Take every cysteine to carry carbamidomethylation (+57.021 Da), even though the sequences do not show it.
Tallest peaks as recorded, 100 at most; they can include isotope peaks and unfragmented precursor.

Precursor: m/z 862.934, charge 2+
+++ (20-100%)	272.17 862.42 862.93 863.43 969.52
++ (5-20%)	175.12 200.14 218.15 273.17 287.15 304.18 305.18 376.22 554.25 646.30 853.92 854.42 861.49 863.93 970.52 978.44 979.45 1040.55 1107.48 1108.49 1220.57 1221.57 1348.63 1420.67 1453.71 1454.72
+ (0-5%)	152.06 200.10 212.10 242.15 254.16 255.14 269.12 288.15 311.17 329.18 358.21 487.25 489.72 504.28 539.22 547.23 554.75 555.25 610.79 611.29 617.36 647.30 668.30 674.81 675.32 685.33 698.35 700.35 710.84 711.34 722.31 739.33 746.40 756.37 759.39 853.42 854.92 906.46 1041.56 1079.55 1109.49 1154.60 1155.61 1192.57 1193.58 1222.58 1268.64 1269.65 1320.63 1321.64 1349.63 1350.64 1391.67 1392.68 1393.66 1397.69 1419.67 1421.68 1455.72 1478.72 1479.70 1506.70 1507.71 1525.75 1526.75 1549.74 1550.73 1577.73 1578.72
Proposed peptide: AKEQNNAPLIVCDPR, 90%
Formula: C72H121N23O24S
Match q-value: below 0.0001
Protein match: Formate dehydrogenase, alpha subunit, putative (SPO1796, Q5LSH2)
Taxon: Ruegeria pomeroyi
Observed mass: 1723.853 Da
Fragment assignments:
y1 175.12
b2 200.14
y2-H2O 254.16
y2-NH3 255.14
y2 272.17
y2+i 273.17
b3-H2O 311.17
b3 329.18
y4 547.23
y5 646.30
y5+i 647.30
b6-NH3 668.30
b6 685.33
internal PLIVCD 698.35
b7-NH3 739.33
b7 756.37
y6 759.39
b8 853.42
y8 969.52
y8+i 970.52
y9 1040.55
y9+i 1041.56
y10 1154.60
y10+i 1155.61
y11 1268.64
y11+i 1269.65
b13 1453.71
b13+i 1454.72
b13+2i 1455.72
y13 1525.75
y13+i 1526.75
Likely also present: FRPNGQYDEIQASAK/2 at m/z 862.42, with y2 218.15, b2 304.18, y3 305.18, y4 376.22, y5 504.28, y6 617.36, b6 700.35, y7 746.40, b8 978.44, b9 1107.48, b10 1220.57, b11 1348.63, b12 1419.67, y13 1420.67, b13 1506.70, b14 1577.73

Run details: Species in the dataset: Alteromonas macleodii and Ruegeria pomeroyi DSS-3. Recorded for this sample: strain: DSS-3; material: cells; medium: glucose + acetate. Digestion was done with trypsin. The mass spectrometer was Orbitrap Fusion.